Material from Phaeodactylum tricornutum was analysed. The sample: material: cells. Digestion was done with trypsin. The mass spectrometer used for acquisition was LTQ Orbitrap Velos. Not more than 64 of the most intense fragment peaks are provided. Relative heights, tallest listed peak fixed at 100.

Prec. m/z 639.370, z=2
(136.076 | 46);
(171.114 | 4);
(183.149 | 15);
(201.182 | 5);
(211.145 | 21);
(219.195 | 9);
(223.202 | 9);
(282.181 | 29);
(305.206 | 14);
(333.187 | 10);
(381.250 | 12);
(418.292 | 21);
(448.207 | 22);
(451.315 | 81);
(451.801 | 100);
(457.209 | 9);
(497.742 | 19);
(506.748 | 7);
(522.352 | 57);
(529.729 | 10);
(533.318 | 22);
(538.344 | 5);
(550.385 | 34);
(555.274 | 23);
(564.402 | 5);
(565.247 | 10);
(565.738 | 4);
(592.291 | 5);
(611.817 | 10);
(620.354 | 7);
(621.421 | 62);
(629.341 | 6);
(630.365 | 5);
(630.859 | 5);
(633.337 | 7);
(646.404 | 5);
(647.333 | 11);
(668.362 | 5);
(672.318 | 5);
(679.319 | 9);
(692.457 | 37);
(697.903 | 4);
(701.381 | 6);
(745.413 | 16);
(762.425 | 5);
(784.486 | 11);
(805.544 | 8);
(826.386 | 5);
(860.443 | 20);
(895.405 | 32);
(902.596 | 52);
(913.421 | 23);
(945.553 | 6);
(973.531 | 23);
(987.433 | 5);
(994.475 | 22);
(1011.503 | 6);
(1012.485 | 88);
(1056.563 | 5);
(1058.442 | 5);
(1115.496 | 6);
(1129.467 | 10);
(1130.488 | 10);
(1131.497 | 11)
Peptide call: [+304.2054]-LDLVAESAR
Probability: 0.90
PTMs: an iTRAQ 8-plex tag on the N-terminus | Share of listed intensity explained: 9% | Backbone bonds with an ion: 4 of 8 | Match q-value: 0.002 | From protein: Pyrophosphate--fructose 6-phosphate 1-phosphotransferase (PHATRDRAFT_55126, B7GCG9) | Location: 260-268 | Species: Phaeodactylum tricornutum | Neutral mass: 1276.725 Da
Labelled peaks:
  333.187 y3+
  745.413 y7+
  860.443 y8+
  418.292 b1+
  533.318 b2+
  646.404 b3+
  945.553 b6+
  630.365 precursor-H2O++
  630.859 precursor-NH3++